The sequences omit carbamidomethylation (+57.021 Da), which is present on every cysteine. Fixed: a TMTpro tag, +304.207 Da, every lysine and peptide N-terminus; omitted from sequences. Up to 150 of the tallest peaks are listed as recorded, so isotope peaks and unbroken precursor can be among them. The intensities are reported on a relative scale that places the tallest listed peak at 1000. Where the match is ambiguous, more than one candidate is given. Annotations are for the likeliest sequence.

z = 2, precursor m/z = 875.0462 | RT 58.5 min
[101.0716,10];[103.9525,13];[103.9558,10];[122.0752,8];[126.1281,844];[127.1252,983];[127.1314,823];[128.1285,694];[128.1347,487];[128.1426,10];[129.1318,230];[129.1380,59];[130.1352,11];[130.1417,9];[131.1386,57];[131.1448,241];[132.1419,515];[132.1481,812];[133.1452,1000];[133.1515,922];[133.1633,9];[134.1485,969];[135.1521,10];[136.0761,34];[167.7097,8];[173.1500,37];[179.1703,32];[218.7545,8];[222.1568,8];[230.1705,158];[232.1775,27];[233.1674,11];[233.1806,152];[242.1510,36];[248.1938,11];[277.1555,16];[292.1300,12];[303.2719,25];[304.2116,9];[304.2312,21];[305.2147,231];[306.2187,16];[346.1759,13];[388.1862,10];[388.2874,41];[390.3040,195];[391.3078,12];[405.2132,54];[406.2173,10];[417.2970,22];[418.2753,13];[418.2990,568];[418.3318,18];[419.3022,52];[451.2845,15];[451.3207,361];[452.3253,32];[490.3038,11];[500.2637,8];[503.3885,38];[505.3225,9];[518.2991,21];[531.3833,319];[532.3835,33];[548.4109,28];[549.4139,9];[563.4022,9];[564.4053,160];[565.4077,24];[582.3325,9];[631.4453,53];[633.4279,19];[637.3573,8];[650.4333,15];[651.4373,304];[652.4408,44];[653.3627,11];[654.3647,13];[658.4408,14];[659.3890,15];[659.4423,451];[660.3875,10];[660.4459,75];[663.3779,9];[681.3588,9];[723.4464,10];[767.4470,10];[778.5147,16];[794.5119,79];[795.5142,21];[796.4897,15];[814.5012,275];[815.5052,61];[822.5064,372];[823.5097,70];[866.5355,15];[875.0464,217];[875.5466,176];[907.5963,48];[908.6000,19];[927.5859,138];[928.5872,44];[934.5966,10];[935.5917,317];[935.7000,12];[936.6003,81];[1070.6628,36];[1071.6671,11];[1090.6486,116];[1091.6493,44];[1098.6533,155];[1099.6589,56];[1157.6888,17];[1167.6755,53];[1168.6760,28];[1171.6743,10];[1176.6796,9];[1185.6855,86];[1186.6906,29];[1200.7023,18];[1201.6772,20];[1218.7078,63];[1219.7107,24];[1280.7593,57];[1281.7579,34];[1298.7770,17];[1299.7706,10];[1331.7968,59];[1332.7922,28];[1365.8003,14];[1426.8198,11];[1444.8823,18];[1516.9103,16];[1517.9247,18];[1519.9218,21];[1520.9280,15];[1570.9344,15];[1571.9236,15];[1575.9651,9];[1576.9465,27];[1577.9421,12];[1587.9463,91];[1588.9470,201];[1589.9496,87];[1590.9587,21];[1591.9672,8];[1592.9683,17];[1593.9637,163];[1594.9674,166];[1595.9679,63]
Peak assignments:
m/z 451.3207: y1 +K
m/z 564.4053: y2 +L
m/z 651.4373: y3 +S
m/z 814.5012: y4 +Y
m/z 927.5859: y5 +L
m/z 1090.6486: y6 +Y
m/z 1218.7078: y7 +Q
m/z 1331.7968: y8 +L
m/z 418.2990: b1 +L
m/z 531.3833: b2 +L
m/z 659.4423: b3 +Q
m/z 822.5064: b4 +Y
m/z 935.5917: b5 +L
m/z 1098.6533: b6 +Y
m/z 1185.6855: b7 +S
m/z 1298.7770: b8 +L
m/z 633.4279: y3-H2O
m/z 796.4897: y4-H2O
m/z 1200.7023: y7-H2O
m/z 1201.6772: y7-NH3
m/z 1167.6755: b7-H2O
m/z 1280.7593: b8-H2O
m/z 390.3040: a1
m/z 503.3885: a2
m/z 631.4453: a3
m/z 794.5119: a4
m/z 907.5963: a5
m/z 1070.6628: a6
m/z 1157.6888: a7
m/z 866.5355: precursor-NH3²⁺
m/z 875.0464: precursor²⁺
m/z 242.1510: internal LQ
m/z 277.1555: internal YL
m/z 292.1300: internal QY
m/z 405.2132: internal LQY
m/z 518.2991: internal LQYL
m/z 101.0716: immonium Q
m/z 136.0761: immonium Y
m/z 305.2147: whole tag
m/z 126.1281: reporter ion
m/z 127.1252: reporter ion
m/z 127.1314: reporter ion
m/z 128.1285: reporter ion
m/z 128.1347: reporter ion
m/z 128.1426: reporter ion
m/z 129.1318: reporter ion
m/z 129.1380: reporter ion
m/z 130.1352: reporter ion
m/z 130.1417: reporter ion
m/z 131.1386: reporter ion
m/z 131.1448: reporter ion
m/z 132.1419: reporter ion
m/z 132.1481: reporter ion
m/z 133.1452: reporter ion
m/z 133.1515: reporter ion
m/z 134.1485: reporter ion
m/z 135.1521: reporter ion
m/z 306.2187: whole tag 13C
m/z 391.3078: a1 13C
m/z 406.2173: internal LQY 13C
m/z 419.3022: b1 13C
m/z 452.3253: y1 13C
m/z 532.3835: b2 13C
m/z 565.4077: y2 13C
m/z 652.4408: y3 13C
m/z 660.4459: b3 13C
m/z 795.5142: a4 13C
m/z 815.5052: y4 13C
m/z 823.5097: b4 13C
m/z 875.5466: precursor²⁺ 13C
m/z 908.6000: a5 13C
m/z 928.5872: y5 13C
m/z 936.6003: b5 13C
m/z 1071.6671: a6 13C
m/z 1091.6493: y6 13C
m/z 1099.6589: b6 13C
m/z 1168.6760: b7-H2O 13C
m/z 1186.6906: b7 13C
m/z 1219.7107: y7 13C
m/z 1281.7579: b8-H2O 13C
m/z 1299.7706: b8 13C
m/z 1332.7922: y8 13C
Best candidate: LLQYLYSLK (0.99)
Mods: only the fixed ones
Molecular formula: C72[13C]14H139N13[15N]4O20
Theoretical neutral mass: 1748.0733 Da
Precursor mass error: +2.6 ppm
Bond coverage: 8 of 8
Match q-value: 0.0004
Source protein: Protein farnesyltransferase subunit beta (FNTB, P49356)
Residues: 177-185
Species: Homo sapiens
Measured neutral mass: 1748.078 Da
Order not shown by the fragments: none

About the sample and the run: Material from Homo sapiens was analysed. Recorded for this sample: material: cells; health: childhood B cell precursor acute lymphoblastic leukemia; extract: soluble protein after heat treatment; fraction: 56. The protease used was trypsin. Note that the data were acquired on Q Exactive HF with HCD fragmentation.